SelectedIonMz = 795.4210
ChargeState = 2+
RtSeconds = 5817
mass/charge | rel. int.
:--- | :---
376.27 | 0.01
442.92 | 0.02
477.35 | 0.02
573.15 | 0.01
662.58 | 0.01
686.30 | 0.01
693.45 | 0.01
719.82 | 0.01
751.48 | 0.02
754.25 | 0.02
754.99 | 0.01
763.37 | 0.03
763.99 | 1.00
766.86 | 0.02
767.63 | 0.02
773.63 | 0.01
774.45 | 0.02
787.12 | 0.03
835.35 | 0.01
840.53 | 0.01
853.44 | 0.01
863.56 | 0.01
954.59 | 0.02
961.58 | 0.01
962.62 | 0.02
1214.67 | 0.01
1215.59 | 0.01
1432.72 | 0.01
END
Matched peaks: 376.27 -> y1 +K(tmt), 477.35 -> y2 +T
Sequence: (tmt)-M(ox)MEIFSETK(tmt) (60%); alternatively (tmt)-MM(ox)EIFSETK(tmt) (25%)
The site of the modification is ambiguous.
Precursor neutral mass: 1588.827 Da

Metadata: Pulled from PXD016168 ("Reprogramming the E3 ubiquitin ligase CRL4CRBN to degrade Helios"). The sample was obtained from Homo sapiens. The sample: run type: fraction series; strain: Jurkat; material: cells; health: T-cell acute lymphoblastic leukemia cell line; time: 4 hours; tmt channels: vehicle (DMSO) x3, ALV1 1 µM, ALV2 1 µM; fraction: 9. The protease used was trypsin. Instrument used: Orbitrap Fusion Lumos. Fragmentation used: CID. The fragment scans are low resolution (about ±0.5 m/z).